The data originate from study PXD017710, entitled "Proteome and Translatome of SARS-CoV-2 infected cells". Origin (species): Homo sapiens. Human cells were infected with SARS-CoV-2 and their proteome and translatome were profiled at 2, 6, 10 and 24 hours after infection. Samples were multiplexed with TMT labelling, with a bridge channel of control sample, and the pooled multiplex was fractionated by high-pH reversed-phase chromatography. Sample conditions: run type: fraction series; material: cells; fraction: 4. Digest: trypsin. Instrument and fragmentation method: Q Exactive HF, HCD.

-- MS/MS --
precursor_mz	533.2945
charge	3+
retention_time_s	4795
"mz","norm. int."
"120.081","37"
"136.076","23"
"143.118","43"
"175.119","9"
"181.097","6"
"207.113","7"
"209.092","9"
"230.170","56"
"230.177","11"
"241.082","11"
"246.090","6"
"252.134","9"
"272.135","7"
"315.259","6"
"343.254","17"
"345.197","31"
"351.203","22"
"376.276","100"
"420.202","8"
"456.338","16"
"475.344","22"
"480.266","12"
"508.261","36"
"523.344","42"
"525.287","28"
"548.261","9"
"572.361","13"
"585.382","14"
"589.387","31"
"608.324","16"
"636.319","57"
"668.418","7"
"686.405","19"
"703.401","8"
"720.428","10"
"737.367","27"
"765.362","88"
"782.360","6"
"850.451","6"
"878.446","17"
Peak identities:
y1 376.28
y2 475.34
y3 589.39
y4 720.43
b1 345.20
b2 508.26
b3 636.32
b4 765.36
b5 878.45
y3-NH3 572.36
y4-NH3 703.40
a2 480.27
a3 608.32
a4 737.37
a5 850.45
int MN 246.09
immonium Y 136.08
intact tag 230.17
Peptide call: [TMT6plex]-DYQELMNVK[TMT6plex], probability 0.99
Error: +1.8 ppm | Intensity explained: 62% | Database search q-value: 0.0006 | Stretches of unproven order: none